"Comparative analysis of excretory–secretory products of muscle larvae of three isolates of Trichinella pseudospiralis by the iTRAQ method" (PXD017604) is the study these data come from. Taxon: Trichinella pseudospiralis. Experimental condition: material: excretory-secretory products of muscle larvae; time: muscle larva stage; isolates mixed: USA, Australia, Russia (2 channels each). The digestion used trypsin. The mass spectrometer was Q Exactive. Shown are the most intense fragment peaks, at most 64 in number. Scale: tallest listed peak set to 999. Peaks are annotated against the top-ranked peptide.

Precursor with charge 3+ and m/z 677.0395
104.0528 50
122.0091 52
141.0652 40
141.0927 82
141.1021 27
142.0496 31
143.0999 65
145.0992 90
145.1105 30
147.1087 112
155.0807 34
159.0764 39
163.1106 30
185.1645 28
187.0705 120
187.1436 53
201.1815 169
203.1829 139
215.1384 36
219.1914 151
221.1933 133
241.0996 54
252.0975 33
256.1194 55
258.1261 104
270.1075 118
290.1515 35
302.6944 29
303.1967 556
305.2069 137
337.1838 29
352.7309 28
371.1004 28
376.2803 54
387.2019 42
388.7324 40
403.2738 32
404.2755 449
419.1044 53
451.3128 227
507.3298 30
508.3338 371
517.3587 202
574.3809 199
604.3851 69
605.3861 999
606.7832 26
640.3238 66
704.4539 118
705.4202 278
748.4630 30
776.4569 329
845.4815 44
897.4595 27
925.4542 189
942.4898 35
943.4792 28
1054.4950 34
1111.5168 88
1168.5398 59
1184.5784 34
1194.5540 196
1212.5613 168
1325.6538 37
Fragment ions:
- 451.3128: y1 +K[iTRAQ8plex]
- 508.3338: y2 +G
- 605.3861: y3 +P
- 303.1967: y3++
- 704.4539: y4 +V
- 352.7309: y4++
- 404.2755: b1 +[iTRAQ8plex]-V
- 517.3587: b2 +L
- 574.3809: b3 +G
- 705.4202: b4 +M
- 776.4569: b5 +A
- 925.4542: b6 +C[Methylthio]
- 1054.4950: b7 +Q[Deamidated]
- 1111.5168: b8 +G
- 1212.5613: b9 +T
- 1325.6538: b10 +I
- 1194.5540: b9-H2O
- 376.2803: a1
- 748.4630: a5
- 897.4595: a6
- 141.0652: int(GT-H2O)
- 155.0807: int(PG)
- 159.0764: int(GT)
- 187.0705: int(Q[Deamidated]G)
- 187.1436: int(TI-CO)
- 215.1384: int(TI)
- 104.0528: immonium M
- 305.2069: cleaved tag
Peptide: [iTRAQ8plex]-VLGMAC[Methylthio]Q[Deamidated]GTIVPGK[iTRAQ8plex] (near certain)
Molecular formula: C74[13C]14H153N21[15N]2O24S3; Error: -3.2 ppm; Explained intensity: 70%; Cleavages seen: 13 of 13; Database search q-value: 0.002; Residues the ladder does not order: none